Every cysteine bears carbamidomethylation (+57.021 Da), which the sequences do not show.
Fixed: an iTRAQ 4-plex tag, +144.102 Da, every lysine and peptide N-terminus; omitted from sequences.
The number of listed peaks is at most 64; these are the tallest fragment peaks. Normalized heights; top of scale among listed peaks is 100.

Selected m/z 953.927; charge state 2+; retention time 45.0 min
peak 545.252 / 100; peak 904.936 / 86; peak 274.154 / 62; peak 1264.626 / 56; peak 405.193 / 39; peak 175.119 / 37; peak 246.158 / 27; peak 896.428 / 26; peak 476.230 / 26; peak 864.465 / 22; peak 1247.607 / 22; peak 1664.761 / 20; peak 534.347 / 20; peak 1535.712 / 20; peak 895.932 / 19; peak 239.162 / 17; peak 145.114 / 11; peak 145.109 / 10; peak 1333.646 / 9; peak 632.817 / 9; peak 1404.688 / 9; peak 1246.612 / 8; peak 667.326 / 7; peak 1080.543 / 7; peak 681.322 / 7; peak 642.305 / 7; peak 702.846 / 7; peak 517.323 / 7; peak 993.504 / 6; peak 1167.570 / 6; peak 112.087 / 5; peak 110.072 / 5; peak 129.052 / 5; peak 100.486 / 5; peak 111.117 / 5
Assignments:
175.119,y(1) +R
534.347,y(3) +SK
864.465,y(6) +SNE
993.504,y(7) +E
1080.543,y(8) +S
1167.570,y(9) +S
1264.626,y(10) +P
632.817,y(10)^2+
274.154,b(1) +E
405.193,b(2) +M
476.230,b(3) +A
517.323,y(3)-NH3
1246.612,y(10)-H2O
1247.607,y(10)-NH3
1333.646,y(11)-H3PO4
667.326,y(11)-H3PO4^2+
1404.688,y(12)-H3PO4
702.846,y(12)-H3PO4^2+
1535.712,y(13)-H3PO4
545.252,b(4)-H3PO4
642.305,b(5)-H3PO4
246.158,a(1)
904.936,p-H3PO4^2+
112.087,imm R-NH3
145.109,cleaved tag
Candidate: EMAS(+79.97)PSSESNESKR [99%]
Modified residues: phosphorylation on S4
Molecular formula: C67[13C]6H124N21[15N]2O32PS
Cleavages seen: 10 of 13
Source protein: SEC23-interacting protein (Sec23ip, Q6NZC7)
Position in protein: 732-745
Species: Mus musculus
Stretches of unproven order: S9-E11, S12-K13

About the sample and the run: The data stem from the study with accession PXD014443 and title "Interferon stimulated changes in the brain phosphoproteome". The sample under study is from Mus musculus. The sample: material: primary astrocytes; extract: singly phosphorylated peptides; fraction: 2. The proteins were cleaved with trypsin. What were the spectra measured on? Q Exactive.